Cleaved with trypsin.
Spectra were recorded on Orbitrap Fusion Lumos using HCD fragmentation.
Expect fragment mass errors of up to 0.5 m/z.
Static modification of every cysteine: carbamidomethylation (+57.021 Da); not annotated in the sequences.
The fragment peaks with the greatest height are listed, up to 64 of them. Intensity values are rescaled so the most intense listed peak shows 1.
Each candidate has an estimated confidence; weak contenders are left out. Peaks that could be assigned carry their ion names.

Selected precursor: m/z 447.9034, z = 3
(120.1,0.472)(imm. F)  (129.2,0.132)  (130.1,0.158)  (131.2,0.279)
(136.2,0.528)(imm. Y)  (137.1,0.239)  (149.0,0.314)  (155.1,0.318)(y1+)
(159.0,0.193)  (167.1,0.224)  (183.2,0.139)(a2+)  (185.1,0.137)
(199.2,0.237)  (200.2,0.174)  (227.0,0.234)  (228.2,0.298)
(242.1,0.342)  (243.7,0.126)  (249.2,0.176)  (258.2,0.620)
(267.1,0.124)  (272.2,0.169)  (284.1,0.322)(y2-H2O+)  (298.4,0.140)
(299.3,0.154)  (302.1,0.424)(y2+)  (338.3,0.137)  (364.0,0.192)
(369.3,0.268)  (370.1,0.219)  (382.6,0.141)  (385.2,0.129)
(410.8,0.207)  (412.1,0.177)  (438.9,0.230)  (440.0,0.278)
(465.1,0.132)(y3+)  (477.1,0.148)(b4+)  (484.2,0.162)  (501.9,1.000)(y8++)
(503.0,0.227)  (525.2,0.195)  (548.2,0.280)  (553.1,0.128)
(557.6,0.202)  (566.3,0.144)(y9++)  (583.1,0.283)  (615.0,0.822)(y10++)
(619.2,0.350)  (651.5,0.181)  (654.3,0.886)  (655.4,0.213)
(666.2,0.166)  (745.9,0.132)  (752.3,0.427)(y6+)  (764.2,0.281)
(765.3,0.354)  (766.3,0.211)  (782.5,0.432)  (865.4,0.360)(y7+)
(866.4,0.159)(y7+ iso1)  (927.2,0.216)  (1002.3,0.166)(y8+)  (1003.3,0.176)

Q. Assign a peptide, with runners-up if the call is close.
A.
1. IPEHLTDAYFK[+8.0142] (near certain, 99%)